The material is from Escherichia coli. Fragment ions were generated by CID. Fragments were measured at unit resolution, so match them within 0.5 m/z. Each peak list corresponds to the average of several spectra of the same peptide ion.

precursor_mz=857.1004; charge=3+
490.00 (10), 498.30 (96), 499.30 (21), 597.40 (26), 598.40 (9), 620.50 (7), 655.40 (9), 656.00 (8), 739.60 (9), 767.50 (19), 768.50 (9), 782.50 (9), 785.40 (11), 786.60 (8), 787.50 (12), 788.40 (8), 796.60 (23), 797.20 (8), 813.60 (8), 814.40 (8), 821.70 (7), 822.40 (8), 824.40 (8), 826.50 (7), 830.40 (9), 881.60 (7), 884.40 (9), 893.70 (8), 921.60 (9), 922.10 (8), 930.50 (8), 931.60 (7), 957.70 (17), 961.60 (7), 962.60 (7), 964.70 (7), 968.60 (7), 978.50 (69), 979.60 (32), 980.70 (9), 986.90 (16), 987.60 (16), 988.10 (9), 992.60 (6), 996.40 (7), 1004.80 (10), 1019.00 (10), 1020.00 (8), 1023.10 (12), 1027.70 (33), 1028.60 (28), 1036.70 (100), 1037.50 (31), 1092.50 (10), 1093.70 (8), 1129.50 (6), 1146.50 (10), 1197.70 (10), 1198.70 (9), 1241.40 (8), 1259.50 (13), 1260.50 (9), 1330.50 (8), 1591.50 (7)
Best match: EFGINHDADFLAM[Oxidation]NPNGLVPLLR
Match confidence: very high, 99%
PTMs: oxidation on M13 | Bond coverage: 12 of 22 | Source protein: Glutathione S-transferase GstB (gstB, P0ACA7) | Protein positions: 35-57 | Organism: Escherichia coli
Annotated peaks: 490.00 [y9²⁺], 498.30 [y4], 499.30 [y4 13C], 597.40 [y5], 598.40 [y5 13C], 620.50 [y11²⁺], 656.00 [y12²⁺], 739.60 [b13²⁺], 767.50 [y7], 768.50 [y7 13C], 787.50 [b14-H2O²⁺], 796.60 [b14²⁺], 881.60 [y8], 884.40 [b8], 921.60 [b17-H2O²⁺], 930.50 [b17²⁺], 961.60 [y9-NH3], 978.50 [y9], 979.60 [y9 13C], 986.90 [b18²⁺], 1004.80 [y18²⁺], 1027.70 [b19-H2O²⁺], 1036.70 [b19²⁺], 1092.50 [y10], 1093.70 [y10 13C], 1129.50 [b10-NH3], 1146.50 [b10], 1259.50 [b11], 1260.50 [b11 13C], 1330.50 [b12], 1591.50 [b14]